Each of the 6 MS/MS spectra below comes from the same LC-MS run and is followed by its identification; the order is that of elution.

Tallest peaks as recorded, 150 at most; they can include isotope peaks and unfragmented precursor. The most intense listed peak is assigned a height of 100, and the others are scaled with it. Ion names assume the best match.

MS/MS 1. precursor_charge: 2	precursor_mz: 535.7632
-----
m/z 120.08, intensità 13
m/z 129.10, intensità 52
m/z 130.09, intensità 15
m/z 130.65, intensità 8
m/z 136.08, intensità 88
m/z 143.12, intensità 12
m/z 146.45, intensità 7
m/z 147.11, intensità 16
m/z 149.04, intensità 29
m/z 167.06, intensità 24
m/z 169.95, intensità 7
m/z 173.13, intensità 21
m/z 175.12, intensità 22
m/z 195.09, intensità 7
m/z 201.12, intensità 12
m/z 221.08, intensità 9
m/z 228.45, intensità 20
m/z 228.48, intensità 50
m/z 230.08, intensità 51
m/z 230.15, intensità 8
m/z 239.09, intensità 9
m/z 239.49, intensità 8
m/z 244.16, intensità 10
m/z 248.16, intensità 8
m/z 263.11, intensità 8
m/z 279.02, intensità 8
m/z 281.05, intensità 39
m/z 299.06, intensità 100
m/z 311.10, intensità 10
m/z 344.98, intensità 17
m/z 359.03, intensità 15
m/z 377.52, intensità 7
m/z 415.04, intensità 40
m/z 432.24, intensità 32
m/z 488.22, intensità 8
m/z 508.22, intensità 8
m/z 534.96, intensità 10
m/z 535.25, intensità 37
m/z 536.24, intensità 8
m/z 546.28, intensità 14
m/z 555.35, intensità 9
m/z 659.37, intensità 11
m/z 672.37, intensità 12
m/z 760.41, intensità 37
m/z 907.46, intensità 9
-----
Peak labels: 136.08 -> immonium Y, 129.10 -> y1-H2O, 760.41 -> y7, 432.24 -> y4, 147.11 -> y1, 130.09 -> y1-NH3, 546.28 -> y5, 659.37 -> y6, 311.10 -> b2, 907.46 -> y8, 248.16 -> y2, 230.15 -> y2-H2O
Interpretation: YM[Oxidation]TLNPSTK [0.99]
Calculated mass: 1069.5114 Da | Mass error: +0.4 ppm | Protein match: Tyrosine-protein kinase BAZ1B (BAZ1B, Q9UIG0)

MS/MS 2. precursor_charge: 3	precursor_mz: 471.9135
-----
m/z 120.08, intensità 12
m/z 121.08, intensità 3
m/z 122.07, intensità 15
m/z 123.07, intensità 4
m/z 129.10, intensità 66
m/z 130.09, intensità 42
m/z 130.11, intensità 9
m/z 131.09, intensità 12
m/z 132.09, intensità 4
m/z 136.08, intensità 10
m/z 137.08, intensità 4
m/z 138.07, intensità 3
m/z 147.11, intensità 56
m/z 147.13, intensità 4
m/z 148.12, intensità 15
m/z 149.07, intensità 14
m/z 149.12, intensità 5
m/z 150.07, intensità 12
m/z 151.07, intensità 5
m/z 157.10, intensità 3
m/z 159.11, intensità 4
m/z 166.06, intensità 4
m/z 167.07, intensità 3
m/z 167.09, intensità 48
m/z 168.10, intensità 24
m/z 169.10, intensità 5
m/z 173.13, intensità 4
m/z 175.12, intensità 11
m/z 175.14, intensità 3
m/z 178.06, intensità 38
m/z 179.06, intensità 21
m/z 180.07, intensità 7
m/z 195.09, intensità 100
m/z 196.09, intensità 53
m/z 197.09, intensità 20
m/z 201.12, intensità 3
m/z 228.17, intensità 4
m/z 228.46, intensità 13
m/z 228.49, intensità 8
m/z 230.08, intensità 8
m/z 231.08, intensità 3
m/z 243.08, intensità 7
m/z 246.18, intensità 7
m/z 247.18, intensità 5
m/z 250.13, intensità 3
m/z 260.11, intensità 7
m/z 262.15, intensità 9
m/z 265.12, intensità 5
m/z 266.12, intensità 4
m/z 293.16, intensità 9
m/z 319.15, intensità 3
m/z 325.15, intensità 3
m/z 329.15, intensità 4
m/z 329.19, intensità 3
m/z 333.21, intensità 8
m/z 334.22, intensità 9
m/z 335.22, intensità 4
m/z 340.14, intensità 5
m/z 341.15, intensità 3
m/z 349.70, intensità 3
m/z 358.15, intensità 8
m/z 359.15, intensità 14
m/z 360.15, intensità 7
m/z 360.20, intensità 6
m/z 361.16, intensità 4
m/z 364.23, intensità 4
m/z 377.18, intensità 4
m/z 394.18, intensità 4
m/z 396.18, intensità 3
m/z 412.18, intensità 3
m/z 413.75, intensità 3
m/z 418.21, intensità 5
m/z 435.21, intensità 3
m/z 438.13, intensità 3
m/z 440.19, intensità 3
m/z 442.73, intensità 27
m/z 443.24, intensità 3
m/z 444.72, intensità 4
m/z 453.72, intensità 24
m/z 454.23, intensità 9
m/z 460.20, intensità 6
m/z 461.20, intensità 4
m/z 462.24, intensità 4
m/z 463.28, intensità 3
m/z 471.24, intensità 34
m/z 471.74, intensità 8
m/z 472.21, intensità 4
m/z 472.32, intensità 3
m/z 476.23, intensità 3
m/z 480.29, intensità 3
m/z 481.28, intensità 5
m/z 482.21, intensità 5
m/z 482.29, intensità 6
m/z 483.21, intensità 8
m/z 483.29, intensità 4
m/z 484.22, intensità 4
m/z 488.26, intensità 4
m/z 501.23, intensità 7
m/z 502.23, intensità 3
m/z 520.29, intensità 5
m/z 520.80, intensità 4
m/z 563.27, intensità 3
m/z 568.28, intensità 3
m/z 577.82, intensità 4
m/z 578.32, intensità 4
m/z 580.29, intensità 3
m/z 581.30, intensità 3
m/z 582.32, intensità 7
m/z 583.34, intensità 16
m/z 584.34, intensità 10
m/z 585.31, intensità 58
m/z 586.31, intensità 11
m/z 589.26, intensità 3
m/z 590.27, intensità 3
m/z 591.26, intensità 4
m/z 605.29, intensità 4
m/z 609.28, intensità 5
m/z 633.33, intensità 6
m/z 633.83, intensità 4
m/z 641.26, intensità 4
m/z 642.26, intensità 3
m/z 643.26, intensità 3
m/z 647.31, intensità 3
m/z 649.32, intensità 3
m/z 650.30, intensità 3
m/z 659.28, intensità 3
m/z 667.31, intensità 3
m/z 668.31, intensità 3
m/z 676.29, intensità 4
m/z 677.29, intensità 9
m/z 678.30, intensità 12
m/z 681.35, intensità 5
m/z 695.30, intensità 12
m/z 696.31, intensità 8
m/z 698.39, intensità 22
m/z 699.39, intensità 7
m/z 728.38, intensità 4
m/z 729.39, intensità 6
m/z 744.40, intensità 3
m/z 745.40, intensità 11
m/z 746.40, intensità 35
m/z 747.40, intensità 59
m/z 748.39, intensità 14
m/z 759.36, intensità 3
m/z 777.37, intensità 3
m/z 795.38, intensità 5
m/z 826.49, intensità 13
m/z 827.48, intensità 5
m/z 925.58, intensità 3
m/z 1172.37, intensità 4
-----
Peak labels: 585.31 -> y5, 698.39 -> y6, 826.49 -> y7, 175.12 -> y1, 293.16 -> y5²⁺, 243.08 -> b2-NH3, 260.11 -> b2, 699.39 -> y6 M+1, 633.33 -> y11-NH3²⁺, 360.20 -> y3, 488.26 -> y4, 577.82 -> y10²⁺, 578.32 -> y10²⁺ M+1, 633.83 -> y11-NH3²⁺ M+1, 463.28 -> y8²⁺, 568.28 -> y5-NH3, 413.75 -> y7²⁺, 349.70 -> y6²⁺
Interpretation: MQNDVKLPQGQR [0.90]
Calculated mass: 1412.7194 Da | Mass error: -0.5 ppm | Protein match: Mitochondrial dicarboxylate carrier (SLC25A10, Q9UBX3)

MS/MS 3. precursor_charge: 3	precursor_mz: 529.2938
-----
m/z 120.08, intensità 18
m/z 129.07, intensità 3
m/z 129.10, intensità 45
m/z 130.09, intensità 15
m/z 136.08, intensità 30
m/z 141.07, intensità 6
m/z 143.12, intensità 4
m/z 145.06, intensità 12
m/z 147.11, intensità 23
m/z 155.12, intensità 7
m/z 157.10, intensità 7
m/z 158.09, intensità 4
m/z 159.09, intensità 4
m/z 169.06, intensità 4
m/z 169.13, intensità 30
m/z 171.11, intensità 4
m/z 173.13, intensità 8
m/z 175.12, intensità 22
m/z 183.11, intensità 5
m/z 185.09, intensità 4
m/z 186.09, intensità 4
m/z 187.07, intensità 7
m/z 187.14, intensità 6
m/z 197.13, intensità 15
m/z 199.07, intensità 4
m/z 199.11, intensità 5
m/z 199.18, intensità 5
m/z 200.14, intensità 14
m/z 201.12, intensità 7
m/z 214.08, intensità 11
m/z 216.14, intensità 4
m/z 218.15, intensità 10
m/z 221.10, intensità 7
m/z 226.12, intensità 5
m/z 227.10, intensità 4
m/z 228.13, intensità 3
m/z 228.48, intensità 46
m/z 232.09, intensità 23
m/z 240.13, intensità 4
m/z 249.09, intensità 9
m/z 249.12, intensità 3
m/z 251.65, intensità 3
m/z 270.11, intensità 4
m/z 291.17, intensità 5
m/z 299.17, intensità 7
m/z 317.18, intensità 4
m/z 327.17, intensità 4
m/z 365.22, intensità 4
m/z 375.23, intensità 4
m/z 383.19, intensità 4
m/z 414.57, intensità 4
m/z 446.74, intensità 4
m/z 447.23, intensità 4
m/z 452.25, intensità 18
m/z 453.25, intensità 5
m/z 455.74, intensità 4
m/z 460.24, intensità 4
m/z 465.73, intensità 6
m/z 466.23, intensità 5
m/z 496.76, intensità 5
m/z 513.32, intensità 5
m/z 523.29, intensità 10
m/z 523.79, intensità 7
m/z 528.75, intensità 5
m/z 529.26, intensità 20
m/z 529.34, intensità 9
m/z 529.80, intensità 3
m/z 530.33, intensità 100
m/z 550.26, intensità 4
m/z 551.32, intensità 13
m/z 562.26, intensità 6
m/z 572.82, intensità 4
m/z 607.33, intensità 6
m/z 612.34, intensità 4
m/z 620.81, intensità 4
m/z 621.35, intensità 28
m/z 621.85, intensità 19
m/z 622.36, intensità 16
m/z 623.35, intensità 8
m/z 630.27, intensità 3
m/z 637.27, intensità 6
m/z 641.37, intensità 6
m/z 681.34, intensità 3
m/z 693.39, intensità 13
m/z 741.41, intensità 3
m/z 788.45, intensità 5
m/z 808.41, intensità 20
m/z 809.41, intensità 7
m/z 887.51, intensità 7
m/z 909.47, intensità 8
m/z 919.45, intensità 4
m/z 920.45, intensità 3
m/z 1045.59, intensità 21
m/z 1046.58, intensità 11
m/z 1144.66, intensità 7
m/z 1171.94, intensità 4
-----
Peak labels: 129.10 -> y1-H2O, 621.35 -> y11²⁺, 232.09 -> b3, 147.11 -> y1, 1045.59 -> y9, 621.85 -> y11²⁺ M+1, 120.08 -> immonium F, 622.36 -> y11²⁺ M+2, 130.09 -> y1-NH3, 145.06 -> b2, 214.08 -> b3-H2O, 523.29 -> y9²⁺, 523.79 -> y9²⁺ M+1, 1144.66 -> y10, 887.51 -> y7, 641.37 -> y5, 513.32 -> y4, 572.82 -> y10²⁺, 612.34 -> y11-H2O²⁺, 327.17 -> b4-H2O, 741.41 -> y14-NH3²⁺
Interpretation: SGSLPVGTFVQTHKK [0.99]
Calculated mass: 1584.8624 Da | Mass error: -1.8 ppm | Protein match: Transcription elongation factor A N-terminal and central domain-containing protein 2 (TCEANC2, Q96MN5)

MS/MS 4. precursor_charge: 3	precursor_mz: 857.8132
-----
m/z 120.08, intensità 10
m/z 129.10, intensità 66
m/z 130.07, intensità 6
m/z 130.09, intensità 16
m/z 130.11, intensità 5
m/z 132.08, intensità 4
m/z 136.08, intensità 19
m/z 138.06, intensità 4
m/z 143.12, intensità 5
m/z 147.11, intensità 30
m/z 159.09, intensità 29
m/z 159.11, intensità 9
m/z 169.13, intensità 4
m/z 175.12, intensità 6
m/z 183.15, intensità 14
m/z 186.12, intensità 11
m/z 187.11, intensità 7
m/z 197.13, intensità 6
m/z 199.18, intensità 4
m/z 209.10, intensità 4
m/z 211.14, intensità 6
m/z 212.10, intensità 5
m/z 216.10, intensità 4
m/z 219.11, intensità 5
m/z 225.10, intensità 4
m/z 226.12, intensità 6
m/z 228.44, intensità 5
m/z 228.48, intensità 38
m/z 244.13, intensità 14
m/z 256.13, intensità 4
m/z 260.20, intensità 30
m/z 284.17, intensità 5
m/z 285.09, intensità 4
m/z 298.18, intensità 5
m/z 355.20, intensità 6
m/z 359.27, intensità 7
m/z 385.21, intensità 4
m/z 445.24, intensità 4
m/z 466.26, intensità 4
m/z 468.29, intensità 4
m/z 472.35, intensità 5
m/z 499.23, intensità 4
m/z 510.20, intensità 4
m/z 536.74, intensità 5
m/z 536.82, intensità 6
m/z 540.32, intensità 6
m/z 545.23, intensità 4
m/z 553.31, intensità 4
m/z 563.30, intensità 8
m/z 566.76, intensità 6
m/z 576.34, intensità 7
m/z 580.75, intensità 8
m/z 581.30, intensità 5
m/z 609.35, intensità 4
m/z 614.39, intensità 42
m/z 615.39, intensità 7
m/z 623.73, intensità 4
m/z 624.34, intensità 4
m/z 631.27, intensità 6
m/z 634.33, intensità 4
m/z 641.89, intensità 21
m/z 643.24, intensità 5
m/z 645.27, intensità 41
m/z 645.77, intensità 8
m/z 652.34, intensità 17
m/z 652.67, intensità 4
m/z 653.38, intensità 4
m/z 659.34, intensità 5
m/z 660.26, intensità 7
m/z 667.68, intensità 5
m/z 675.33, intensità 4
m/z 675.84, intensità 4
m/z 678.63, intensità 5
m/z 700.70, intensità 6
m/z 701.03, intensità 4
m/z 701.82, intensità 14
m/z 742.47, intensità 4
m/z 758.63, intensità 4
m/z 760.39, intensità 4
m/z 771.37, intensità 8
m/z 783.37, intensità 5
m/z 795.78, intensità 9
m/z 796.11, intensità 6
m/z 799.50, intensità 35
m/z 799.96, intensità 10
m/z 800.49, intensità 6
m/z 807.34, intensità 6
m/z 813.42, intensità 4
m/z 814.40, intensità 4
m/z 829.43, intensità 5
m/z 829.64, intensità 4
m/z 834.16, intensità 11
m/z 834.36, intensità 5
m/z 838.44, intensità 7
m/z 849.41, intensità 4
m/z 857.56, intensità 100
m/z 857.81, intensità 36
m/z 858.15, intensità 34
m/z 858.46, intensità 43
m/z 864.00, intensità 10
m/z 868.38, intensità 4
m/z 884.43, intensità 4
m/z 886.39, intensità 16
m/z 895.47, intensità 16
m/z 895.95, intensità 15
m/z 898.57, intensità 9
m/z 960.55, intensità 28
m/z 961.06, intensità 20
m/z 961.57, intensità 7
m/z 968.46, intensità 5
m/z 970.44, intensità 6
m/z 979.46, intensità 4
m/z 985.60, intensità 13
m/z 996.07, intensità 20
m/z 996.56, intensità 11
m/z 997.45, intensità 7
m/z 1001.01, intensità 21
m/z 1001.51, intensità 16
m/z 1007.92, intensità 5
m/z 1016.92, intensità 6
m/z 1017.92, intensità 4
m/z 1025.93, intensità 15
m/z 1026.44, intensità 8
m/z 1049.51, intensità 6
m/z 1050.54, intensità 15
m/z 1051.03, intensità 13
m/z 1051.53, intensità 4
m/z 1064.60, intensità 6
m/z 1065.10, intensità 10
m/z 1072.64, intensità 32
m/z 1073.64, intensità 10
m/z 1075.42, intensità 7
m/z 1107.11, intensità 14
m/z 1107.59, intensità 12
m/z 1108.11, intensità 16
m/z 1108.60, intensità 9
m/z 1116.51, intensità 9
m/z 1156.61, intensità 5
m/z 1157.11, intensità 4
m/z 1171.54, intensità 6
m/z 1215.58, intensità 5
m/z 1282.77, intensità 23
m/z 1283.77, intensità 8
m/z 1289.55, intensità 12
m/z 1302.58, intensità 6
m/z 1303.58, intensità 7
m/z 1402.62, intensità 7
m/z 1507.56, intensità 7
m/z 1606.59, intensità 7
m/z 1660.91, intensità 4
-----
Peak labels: 129.10 -> y1-H2O, 857.81 -> parent³⁺, 858.15 -> parent³⁺ M+1, 147.11 -> y1, 260.20 -> y2, 960.55 -> y18²⁺, 1001.01 -> b20²⁺, 996.07 -> y19²⁺, 961.06 -> y18²⁺ M+1, 652.34 -> b7, 895.47 -> b18²⁺, 130.09 -> y1-NH3, 1001.51 -> b20²⁺ M+1, 1108.11 -> y21²⁺, 1050.54 -> b21²⁺, 244.13 -> b3, 1107.11 -> b22²⁺, 996.56 -> y19²⁺ M+1, 1065.10 -> y20²⁺ M+1, 1108.60 -> y21²⁺ M+1, 795.78 -> y23³⁺, 159.11 -> a2, 563.30 -> b6-H2O, 838.44 -> b17²⁺, 187.11 -> b2, 359.27 -> y3, 796.11 -> y23³⁺ M+1, 226.12 -> b3-H2O, 1064.60 -> y20²⁺, 581.30 -> b6, 829.43 -> b17-H2O²⁺, 130.11 -> y1-H2O M+1, 472.35 -> y4, 1156.61 -> b23²⁺, 1157.11 -> b23²⁺ M+1, 634.33 -> b7-H2O, 553.31 -> a6, 624.34 -> a7
Interpretation: SVGLSHAPTLLGRPSSDNPNVLVLK [0.99]
Calculated mass: 2570.4180 Da | Mass error: -0.1 ppm | Protein match: Solute carrier family 25 member 16 (SLC25A16, P16260)

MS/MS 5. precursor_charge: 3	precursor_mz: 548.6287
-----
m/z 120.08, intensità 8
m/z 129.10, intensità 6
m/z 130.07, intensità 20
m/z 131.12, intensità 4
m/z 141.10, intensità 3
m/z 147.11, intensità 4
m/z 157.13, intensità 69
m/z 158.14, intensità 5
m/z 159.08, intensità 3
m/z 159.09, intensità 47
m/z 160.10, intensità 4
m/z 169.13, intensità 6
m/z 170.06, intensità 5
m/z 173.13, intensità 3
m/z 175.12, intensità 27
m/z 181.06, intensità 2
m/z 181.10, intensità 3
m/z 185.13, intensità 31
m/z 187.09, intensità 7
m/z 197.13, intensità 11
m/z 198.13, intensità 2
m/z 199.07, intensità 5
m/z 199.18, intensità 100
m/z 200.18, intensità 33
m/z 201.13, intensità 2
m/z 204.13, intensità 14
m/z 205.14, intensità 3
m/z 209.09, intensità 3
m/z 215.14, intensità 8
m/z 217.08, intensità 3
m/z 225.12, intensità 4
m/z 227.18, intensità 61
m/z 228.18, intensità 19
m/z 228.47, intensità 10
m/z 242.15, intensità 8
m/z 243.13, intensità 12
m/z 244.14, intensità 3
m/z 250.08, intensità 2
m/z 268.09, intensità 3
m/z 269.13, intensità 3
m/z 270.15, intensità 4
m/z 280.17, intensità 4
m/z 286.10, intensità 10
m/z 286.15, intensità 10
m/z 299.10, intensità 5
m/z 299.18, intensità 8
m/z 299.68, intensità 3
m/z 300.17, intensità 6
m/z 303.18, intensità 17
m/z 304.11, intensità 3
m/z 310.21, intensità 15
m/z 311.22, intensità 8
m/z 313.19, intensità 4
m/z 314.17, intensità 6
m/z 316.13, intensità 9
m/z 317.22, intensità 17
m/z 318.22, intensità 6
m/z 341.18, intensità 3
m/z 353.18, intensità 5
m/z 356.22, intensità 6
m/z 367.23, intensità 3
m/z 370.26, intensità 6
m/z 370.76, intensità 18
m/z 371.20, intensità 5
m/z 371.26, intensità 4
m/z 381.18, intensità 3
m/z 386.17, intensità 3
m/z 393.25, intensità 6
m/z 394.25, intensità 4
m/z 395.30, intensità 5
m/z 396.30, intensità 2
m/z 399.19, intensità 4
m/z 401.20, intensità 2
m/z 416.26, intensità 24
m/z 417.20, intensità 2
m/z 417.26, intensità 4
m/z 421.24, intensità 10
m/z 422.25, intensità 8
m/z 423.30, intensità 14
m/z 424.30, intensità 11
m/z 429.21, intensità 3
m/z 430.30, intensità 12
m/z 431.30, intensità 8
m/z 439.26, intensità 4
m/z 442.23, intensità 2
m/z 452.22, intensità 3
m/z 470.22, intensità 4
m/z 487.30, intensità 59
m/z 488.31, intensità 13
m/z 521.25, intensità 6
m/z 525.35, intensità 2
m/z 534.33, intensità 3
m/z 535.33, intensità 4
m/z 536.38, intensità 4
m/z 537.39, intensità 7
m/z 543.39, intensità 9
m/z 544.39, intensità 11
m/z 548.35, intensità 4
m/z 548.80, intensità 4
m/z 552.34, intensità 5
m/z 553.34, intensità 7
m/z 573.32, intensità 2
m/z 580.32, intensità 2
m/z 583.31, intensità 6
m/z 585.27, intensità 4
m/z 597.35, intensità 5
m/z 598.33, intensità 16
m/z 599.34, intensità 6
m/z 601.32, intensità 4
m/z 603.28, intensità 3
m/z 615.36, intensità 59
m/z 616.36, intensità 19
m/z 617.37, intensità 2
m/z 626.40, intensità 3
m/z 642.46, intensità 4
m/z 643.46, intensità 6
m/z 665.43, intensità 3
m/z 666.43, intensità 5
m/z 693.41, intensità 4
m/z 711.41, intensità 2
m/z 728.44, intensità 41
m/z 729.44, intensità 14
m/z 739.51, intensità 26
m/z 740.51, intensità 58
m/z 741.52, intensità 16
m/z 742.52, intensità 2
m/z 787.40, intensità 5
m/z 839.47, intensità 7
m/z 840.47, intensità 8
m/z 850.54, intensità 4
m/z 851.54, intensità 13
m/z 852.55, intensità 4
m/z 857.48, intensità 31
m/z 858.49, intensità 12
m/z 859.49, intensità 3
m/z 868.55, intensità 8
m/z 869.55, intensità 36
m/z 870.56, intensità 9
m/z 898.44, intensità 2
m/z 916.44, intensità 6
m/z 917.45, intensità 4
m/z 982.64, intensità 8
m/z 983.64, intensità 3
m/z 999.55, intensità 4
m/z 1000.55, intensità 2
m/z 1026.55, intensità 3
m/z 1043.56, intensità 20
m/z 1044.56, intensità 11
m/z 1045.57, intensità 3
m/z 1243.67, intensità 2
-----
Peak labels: 157.13 -> a2, 487.30 -> y4, 615.36 -> y5, 159.09 -> immonium W, 728.44 -> y6, 857.48 -> y7, 185.13 -> b2, 175.12 -> y1, 416.26 -> y3, 1043.56 -> y8, 616.36 -> y5 M+1, 303.18 -> y2, 598.33 -> y5-NH3, 729.44 -> y6 M+1, 858.49 -> y7 M+1, 1044.56 -> y8 M+1, 286.15 -> y2-NH3, 286.10 -> internal ESS-H2O, 839.47 -> y7-H2O, 916.44 -> b8, 314.17 -> b3, 583.31 -> b6-H2O, 599.34 -> y5-NH3 M+1, 787.40 -> b7, 158.14 -> a2 M+1, 160.10 -> immonium W M+1, 313.19 -> internal LQA, 470.22 -> b5-H2O, 601.32 -> b6, 417.26 -> y3 M+1, 917.45 -> b8 M+1, 304.11 -> internal ESS, 429.21 -> internal LWE, 1045.57 -> y8 M+2, 859.49 -> y7 M+2, 1026.55 -> y8-NH3, 617.37 -> y5 M+2, 573.32 -> a6, 711.41 -> y6-NH3, 401.20 -> b4, 898.44 -> b8-H2O, 1243.67 -> y10, 417.20 -> internal LESS, 442.23 -> internal ELQA
Interpretation: ALESSLWELQALQR [0.99]
Calculated mass: 1642.8679 Da | Mass error: -2.2 ppm | Protein match: Nucleolar complex protein 4 homolog (NOC4L, Q9BVI4)
Further peaks fit a co-eluting peptide: LLEPVLLLGK (2+), giving 147.11 -> y1, 204.13 -> y2, 227.18 -> b2, 317.22 -> y3, 356.22 -> b3, 430.30 -> y4, 543.39 -> y5, 552.34 -> b5, 642.46 -> y6, 665.43 -> b6, 739.51 -> y7, 868.55 -> y8

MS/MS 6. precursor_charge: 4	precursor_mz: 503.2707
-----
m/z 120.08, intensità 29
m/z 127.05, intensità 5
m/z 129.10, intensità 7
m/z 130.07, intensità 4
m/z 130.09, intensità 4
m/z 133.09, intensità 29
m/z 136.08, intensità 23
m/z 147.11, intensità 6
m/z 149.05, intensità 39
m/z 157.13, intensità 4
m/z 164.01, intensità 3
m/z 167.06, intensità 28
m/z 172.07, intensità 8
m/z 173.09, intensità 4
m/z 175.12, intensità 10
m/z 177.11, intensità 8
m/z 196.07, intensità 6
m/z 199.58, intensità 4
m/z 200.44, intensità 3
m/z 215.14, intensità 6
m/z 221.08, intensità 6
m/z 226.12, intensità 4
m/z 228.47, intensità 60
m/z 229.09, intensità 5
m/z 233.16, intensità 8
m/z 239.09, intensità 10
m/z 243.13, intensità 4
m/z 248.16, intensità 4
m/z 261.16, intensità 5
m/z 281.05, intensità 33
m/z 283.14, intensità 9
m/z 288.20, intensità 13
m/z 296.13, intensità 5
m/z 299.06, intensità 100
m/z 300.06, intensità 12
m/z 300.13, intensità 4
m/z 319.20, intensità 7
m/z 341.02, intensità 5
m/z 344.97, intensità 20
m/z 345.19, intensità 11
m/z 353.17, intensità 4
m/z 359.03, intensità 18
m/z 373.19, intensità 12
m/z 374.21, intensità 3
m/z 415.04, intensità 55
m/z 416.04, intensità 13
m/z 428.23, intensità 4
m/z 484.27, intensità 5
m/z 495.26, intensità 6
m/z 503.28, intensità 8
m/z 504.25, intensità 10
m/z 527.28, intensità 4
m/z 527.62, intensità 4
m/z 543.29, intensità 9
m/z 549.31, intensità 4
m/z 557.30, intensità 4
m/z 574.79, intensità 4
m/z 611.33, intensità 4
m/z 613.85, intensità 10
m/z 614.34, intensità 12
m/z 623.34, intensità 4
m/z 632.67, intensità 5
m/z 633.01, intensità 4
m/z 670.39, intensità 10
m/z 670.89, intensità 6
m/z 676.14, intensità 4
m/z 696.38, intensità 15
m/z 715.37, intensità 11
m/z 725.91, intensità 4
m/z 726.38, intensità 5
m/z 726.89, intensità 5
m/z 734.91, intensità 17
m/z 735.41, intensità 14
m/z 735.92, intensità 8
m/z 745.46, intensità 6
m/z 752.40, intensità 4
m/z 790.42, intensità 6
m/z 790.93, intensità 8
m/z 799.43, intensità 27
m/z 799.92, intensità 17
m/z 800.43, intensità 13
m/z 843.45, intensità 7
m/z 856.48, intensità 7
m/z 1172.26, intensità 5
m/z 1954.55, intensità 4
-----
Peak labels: 799.43 -> y14²⁺, 734.91 -> y13²⁺, 735.41 -> y13²⁺ M+1, 614.34 -> y6, 715.37 -> y7, 670.39 -> y12²⁺, 613.85 -> y11²⁺, 543.29 -> y5, 790.93 -> y14-NH3²⁺, 735.92 -> y13²⁺ M+2, 172.07 -> b2, 129.10 -> y1-H2O, 319.20 -> y3, 670.89 -> y12²⁺ M+1, 147.11 -> y1, 790.42 -> y14-H2O²⁺, 229.09 -> b3, 726.38 -> y13-NH3²⁺, 632.67 -> y18³⁺, 726.89 -> y13-NH3²⁺ M+1, 248.16 -> y2, 527.28 -> b10²⁺, 130.09 -> y1-NH3, 557.30 -> y10²⁺, 300.13 -> b4, 725.91 -> y13-H2O²⁺
Interpretation: NGGALEELIRELTASHATK [0.99]
Calculated mass: 2009.0542 Da | Mass error: -0.2 ppm | Protein match: Dehydrogenase/reductase SDR family member 7B (DHRS7B, Q6IAN0)

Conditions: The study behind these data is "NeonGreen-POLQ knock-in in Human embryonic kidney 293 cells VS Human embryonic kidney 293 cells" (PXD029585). Sample origin: Homo sapiens. Sample details: strain: HEK-293T; material: nuclear extract; extract: mNeonGreen-Trap immunoprecipitation. Digestion enzyme: trypsin. Note that the data were acquired on Orbitrap Exploris 480 with HCD fragmentation.